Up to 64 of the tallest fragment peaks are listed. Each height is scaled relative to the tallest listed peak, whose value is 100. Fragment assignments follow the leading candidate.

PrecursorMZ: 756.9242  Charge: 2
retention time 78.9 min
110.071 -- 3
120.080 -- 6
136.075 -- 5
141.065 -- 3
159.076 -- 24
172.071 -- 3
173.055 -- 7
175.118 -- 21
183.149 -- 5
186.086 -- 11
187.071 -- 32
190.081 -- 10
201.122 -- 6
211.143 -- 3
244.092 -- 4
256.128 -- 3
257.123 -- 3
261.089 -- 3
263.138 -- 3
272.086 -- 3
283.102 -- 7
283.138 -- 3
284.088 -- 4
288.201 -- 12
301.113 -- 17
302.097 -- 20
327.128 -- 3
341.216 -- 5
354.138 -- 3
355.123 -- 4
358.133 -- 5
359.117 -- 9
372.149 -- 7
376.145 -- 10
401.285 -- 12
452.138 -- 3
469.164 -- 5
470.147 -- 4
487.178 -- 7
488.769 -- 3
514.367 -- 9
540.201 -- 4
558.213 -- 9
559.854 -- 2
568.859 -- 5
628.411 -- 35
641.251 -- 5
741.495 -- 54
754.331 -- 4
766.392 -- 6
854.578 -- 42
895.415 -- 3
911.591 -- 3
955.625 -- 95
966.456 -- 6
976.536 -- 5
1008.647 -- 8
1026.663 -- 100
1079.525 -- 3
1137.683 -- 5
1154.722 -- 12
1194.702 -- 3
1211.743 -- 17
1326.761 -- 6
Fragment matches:
ion	m/z
y_1 +R	175.118
y_2 +L	288.201
y_3 +L	401.285
y_4 +L	514.367
y_5 +N	628.411
y_6 +L	741.495
y_7 +L	854.578
y_8 +T	955.625
y_9 +A	1026.663
y_10 +Q	1154.722
y_11 +G	1211.743
y_12 +D	1326.761
b_2 +DA	187.071
b_3 +D	302.097
b_4 +G	359.117
b_5 +Q	487.178
b_6 +A	558.213
y_9-18	1008.647
y_10-18^2	568.859
b_3-18	284.088
b_5-18	469.164
b_5-17	470.147
b_6-18	540.201
b_7-18	641.251
b_8-18	754.331
a_2	159.076
int. DG	173.055
int. GQ	186.086
int. ADG	244.092
int. GQA	257.123
int. DGQ	301.113
int. LLN	341.216
int. ADGQ	372.149
Potential peptides:
- DADGQATLLNLLLR (high, 99%)
Modified residues: none | Calculated mass: 1511.8308 Da | Precursor error: +2.0 ppm | Intensity explained: 82% | Organism: Homo sapiens | Observed mass: 1511.834 Da | Residues the ladder does not order: D1-A2

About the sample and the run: Sample: Homo sapiens. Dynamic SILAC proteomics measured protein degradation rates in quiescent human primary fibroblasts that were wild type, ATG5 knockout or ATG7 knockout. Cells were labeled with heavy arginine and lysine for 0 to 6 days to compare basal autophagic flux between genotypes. Sample conditions: strain: HCA2-hTert; material: primary fibroblasts; genotype: wild type; treatment: heavy SILAC labeling (13C6 Arg, 13C6 Lys); time: 4 days of labeling; medium: SILAC MEM with 15% dialyzed FBS; setting: confluent quiescent culture; fraction: 6. Tandem mass spectra were obtained by HCD.